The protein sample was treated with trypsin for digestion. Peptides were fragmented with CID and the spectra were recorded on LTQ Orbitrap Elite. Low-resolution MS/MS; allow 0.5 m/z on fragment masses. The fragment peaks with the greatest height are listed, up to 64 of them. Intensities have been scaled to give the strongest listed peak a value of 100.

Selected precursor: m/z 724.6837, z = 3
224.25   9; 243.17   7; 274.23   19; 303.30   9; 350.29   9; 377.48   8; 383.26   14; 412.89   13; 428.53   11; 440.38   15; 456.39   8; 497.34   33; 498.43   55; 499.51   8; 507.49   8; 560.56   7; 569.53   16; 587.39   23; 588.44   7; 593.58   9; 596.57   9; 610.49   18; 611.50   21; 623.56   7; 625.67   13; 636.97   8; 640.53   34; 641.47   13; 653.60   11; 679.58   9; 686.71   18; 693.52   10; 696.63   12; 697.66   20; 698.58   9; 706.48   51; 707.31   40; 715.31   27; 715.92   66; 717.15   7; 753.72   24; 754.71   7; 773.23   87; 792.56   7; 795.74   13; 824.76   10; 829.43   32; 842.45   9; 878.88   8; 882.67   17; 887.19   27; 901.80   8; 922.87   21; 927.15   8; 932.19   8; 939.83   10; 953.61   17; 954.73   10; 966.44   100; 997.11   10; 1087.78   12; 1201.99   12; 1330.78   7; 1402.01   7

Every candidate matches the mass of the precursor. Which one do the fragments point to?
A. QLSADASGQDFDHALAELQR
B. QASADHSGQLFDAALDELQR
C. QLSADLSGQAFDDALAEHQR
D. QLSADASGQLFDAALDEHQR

Answer C: QLSADLSGQAFDDALAEHQR.

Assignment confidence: 99%
Fragment assignments:
224.25 → b_2-H2O
303.30 → y_2
377.48 → y_6(2+)
412.89 → y_7(2+)
440.38 → y_3
497.34 → b_5-H2O
498.43 → b_5-NH3
499.51 → b_5-NH3 M+1
569.53 → y_4
610.49 → b_6-H2O
611.50 → b_6-NH3
623.56 → y_5-NH3
636.97 → y_11(2+)
640.53 → y_5
641.47 → y_5 M+1
697.66 → b_7-H2O
698.58 → b_7-H2O M+1
753.72 → y_6
754.71 → y_6 M+1
773.23 → y_14(2+)
824.76 → y_7
829.43 → y_15(2+)
882.67 → b_9-H2O
887.19 → y_16(2+)
922.87 → y_17(2+)
939.83 → y_8
953.61 → b_10-H2O
954.73 → b_10-H2O M+1
966.44 → y_18(2+)
1330.78 → b_13-H2O
1402.01 → b_14-H2O